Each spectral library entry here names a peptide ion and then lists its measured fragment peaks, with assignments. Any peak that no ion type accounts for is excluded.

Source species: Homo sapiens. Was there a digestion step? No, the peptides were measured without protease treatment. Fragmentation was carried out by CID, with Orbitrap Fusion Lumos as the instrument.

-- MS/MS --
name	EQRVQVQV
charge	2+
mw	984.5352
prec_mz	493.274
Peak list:
228.134[640] y2-H2O
229.118[224] y2-NH3
246.145[375] y2
312.167[90] b5-H2O²⁺
345.213[241] y3
361.701[703] b6-H2O²⁺
396.199[71] b3-H2O
425.730[562] b7-H2O²⁺
434.735[976] b7²⁺
473.272[84] y4
495.267[74] b4-H2O
623.325[1000] b5-H2O
641.337[239] b5
722.395[836] b6-H2O
728.442[77] y6
740.405[423] b6
850.452[407] b7-H2O
Posterior probability: 99%

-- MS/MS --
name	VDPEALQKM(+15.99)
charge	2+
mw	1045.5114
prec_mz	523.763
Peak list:
187.108[34] a2
215.103[25] b2
294.148[27] y2
416.715[1000] y7²⁺
735.369[17] y6
753.378[16] b7
832.424[134] y7
881.474[16] b8
Posterior probability: 99%

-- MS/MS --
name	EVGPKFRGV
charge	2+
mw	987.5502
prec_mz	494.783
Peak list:
211.107[80] b2-H2O
226.155[123] int(PK)
283.176[104] int(GPK)
331.211[145] y3
352.216[239] y6²⁺
380.726[1000] y7²⁺
398.726[163] b7-H2O²⁺
427.237[73] b8-H2O²⁺
430.260[693] y8²⁺
436.242[900] b8²⁺
478.276[711] y4
606.370[126] y5
640.343[84] b6-H2O
703.424[123] y6
760.446[254] y7
Posterior probability: 99%

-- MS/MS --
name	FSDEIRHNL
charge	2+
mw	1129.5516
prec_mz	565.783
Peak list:
246.145[84] y2
448.731[268] y7²⁺
479.177[82] b4
491.723[1000] b8-NH3²⁺
500.235[861] b8²⁺
539.301[348] y4
652.389[238] y5
748.362[171] b6
781.432[201] y6
885.421[368] b7
896.462[234] y7
Posterior probability: 99%

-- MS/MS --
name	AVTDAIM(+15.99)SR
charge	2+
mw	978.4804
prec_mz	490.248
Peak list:
171.113[197] b2
272.160[89] b3
396.186[205] y7-H2O²⁺
405.194[812] y7²⁺
409.185[422] y3
458.222[289] b5
522.270[571] y4
571.308[235] b6
593.308[164] y5
708.330[305] y6
718.344[92] b7
809.383[1000] y7
Posterior probability: 99%

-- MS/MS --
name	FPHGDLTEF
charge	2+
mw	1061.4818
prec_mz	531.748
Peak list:
166.086[177] y1
231.097[48] int(TE)
277.118[241] y2-H2O
295.128[34] y2
375.678[33] b7-H2O²⁺
440.203[232] b8-H2O²⁺
449.208[400] b8²⁺
554.235[27] b5
667.320[132] b6
750.350[113] b7-H2O
768.367[326] b7
879.399[75] b8-H2O
897.410[1000] b8
Posterior probability: 99%